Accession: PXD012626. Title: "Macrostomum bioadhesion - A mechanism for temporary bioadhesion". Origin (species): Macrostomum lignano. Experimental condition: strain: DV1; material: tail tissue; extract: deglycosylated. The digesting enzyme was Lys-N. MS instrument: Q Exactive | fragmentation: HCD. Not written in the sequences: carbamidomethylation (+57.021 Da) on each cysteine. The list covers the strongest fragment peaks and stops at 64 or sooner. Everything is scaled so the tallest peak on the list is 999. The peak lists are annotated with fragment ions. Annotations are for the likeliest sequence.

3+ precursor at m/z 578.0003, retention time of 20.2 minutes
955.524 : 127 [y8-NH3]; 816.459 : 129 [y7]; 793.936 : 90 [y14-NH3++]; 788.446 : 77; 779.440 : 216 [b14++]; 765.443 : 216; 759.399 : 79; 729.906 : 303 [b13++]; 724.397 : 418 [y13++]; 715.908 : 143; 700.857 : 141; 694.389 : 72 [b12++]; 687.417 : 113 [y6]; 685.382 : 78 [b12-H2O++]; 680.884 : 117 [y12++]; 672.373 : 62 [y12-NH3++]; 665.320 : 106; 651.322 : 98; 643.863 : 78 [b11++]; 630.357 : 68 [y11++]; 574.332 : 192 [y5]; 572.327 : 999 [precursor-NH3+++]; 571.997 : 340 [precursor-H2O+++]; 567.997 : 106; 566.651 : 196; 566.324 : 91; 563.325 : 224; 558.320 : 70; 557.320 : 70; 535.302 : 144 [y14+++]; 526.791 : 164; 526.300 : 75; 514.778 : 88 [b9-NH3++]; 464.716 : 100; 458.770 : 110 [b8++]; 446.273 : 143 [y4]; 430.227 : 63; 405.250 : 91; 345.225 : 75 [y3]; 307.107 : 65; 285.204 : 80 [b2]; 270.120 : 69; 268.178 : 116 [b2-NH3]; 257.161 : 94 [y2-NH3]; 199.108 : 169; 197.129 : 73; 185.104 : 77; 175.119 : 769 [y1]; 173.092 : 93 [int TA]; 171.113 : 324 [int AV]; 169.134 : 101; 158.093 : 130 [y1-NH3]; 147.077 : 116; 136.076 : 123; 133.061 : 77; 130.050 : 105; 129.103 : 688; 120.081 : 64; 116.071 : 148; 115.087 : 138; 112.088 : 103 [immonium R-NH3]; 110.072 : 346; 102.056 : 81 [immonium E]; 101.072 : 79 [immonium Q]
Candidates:
1) KRSTISSREIQTAVR	almost certain, 99%
PTMs: none | Calculated monoisotopic mass: 1730.9751 Da | Mass error: +2.3 ppm | Matched intensity: 57% | Cleavages seen: 11 of 14 | Neutral mass: 1730.979 Da | Termini: one end was not made by the enzyme | Residues whose order the peaks leave open: I5-R8